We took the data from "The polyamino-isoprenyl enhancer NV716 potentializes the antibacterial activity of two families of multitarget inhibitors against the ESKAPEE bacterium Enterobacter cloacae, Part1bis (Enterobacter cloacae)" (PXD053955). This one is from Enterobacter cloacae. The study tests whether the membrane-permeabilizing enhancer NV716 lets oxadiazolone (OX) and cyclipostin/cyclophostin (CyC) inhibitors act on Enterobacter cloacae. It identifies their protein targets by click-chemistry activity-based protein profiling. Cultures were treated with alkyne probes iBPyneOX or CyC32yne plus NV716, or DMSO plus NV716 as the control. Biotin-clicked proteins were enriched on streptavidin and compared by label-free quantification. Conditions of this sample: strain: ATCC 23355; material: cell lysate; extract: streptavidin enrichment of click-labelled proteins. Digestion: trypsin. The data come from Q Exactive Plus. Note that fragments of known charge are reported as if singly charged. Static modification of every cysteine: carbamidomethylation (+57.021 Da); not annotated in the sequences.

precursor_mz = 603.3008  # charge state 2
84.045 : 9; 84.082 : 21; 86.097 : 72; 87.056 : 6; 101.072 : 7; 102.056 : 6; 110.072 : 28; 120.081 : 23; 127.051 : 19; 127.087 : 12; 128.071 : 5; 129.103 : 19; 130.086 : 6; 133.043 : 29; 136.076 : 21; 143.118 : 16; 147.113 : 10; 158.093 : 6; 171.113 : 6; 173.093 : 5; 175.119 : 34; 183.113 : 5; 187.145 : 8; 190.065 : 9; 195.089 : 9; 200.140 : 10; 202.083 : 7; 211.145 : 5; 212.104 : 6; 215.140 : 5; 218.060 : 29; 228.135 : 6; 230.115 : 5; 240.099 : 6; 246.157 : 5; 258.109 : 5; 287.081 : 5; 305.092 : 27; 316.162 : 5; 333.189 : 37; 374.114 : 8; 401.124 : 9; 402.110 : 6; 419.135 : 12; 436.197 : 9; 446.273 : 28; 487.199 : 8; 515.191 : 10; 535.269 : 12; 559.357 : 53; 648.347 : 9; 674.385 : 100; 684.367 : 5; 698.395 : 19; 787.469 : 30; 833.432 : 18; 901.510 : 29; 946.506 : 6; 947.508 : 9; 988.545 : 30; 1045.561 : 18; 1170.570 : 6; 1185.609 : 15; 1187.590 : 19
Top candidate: CGSNIDLISAR (prob. 0.99)
Share of listed intensity explained: 60%
From protein: Bifunctional glutathionylspermidine synthetase/amidase (gss, A0A7H8UG72)
Residues: 539-549
Organism: Enterobacter cloacae
Measured neutral mass: 1204.587 Da
Fragment annotation:
mz,ion
86.10,imm. L/I
87.06,imm. N
133.04,a1
158.09,y1-NH3
175.12,y1
190.07,a2
200.14,int(NI-CO)
202.08,int(SN)
218.06,b2
228.14,int(NI)
246.16,y2
287.08,b3-H2O
305.09,b3
316.16,y3-NH3
333.19,y3
401.12,b4-H2O
402.11,b4-NH3
419.14,b4
446.27,y4
515.19,b5-NH3
559.36,y5
674.39,y6
787.47,y7
901.51,y8
988.55,y9
1045.56,y10